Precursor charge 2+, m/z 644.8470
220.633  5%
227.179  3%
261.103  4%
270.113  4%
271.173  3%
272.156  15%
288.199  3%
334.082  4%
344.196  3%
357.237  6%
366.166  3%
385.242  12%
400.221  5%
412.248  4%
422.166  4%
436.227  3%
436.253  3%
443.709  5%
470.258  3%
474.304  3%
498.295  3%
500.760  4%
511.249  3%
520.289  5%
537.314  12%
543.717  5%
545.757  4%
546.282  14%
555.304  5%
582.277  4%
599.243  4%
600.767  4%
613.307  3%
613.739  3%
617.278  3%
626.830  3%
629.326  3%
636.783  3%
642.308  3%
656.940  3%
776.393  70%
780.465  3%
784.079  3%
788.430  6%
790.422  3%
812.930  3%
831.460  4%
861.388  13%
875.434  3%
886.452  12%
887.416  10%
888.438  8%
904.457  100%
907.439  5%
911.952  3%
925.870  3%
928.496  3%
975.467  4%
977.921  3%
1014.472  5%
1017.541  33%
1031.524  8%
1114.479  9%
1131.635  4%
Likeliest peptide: SALLQMVEELR
Posterior probability: 99%
Also possible: nothing close
Chemical formula: C55H97N15O18S; Error: -4.8 ppm; Explained intensity: 56%; Backbone bonds with an ion: 5 of 10; Taxon: Mus musculus; Order not fixed by the main ion series: S1-L3, M6-V7, L10-R11
Ion assignments: 288.199 is y2, 546.282 is y4, 776.393 is y6, 904.457 is y7, 1017.541 is y8, 272.156 is b3, 385.242 is b4, 271.173 is y2-NH3, 400.221 is y3-NH3, 886.452 is y7-H2O, 887.416 is y7-NH3, 500.760 is y8-NH3^2

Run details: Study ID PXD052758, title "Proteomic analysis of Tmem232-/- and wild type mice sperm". The sample material stems from Mus musculus. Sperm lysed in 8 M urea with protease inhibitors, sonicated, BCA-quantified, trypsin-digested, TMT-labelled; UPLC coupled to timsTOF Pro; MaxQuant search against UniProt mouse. Recorded for this sample: material: sperm from caudal epididymis; time: 8 weeks old; multiplexed genotypes: Tmem232 knockout and wild type. For digestion, trypsin was used. Measured on timsTOF Pro. Peaks come from MaxQuant's processed lists, in which most multiply charged fragments are given as 1+.